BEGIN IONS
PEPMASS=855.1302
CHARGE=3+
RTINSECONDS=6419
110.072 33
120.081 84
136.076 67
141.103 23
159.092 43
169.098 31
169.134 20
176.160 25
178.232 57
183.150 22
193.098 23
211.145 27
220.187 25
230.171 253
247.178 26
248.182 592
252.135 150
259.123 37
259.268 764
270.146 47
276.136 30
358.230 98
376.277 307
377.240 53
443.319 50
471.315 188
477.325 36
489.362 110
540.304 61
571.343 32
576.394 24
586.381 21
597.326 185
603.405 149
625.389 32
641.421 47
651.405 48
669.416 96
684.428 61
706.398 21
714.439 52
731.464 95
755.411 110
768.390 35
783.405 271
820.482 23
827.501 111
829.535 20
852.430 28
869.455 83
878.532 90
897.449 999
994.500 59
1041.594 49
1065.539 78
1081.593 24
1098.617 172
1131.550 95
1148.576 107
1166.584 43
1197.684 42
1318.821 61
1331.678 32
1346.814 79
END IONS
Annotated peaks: [(376.277, "y1 +K[TMT6plex]"), (489.362, "y2 +I"), (603.405, "y3 +N"), (731.464, "y4 +Q"), (878.532, "y5 +F"), (1041.594, "y6 +Y"), (1098.617, "y7 +G"), (1197.684, "y8 +V"), (377.240, "b1 +[TMT6plex]-F"), (540.304, "b2 +Y"), (597.326, "b3 +G"), (783.405, "b4 +W"), (897.449, "b5 +N"), (994.500, "b6 +P"), (1065.539, "b7 +A"), (1166.584, "b8 +T"), (586.381, "y3-17"), (714.439, "y4-17"), (1081.593, "y7-17"), (1148.576, "b8-18"), (755.411, "a4"), (869.455, "a5"), (141.103, "int(PA-28)"), (169.098, "int(PA)"), (252.135, "int(PAT-18)"), (270.146, "int(PAT)"), (276.136, "int(FQ)"), (120.081, "F immonium"), (136.076, "Y immonium"), (159.092, "W immonium"), (230.171, "intact tag")]
Putative peptide: [TMT6plex]-FYGWNPATLSVGYFQNIK[TMT6plex]
Chance of being right: 99%
Modified residues: a TMT 6/10/11-plex tag on the N-terminus and a TMT 6/10/11-plex tag on K18; Chemical formula: C118[13C]8H181N25[15N]2O30; Calculated monoisotopic mass: 2562.3677 Da; Source protein: Octanoyltransferase LipM (lipM, P54511); Residues: 41-58; Organism: Bacillus subtilis; Observed mass: 2562.369 Da; Residues the ladder does not order: L9-S10

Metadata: The material is from Bacillus subtilis PY79. Conditions of this sample: strain: PY79; material: mature spores; extract: high pH reversed-phase peptide fraction; fraction: 8. The digest was prepared with trypsin. The data come from Orbitrap Fusion.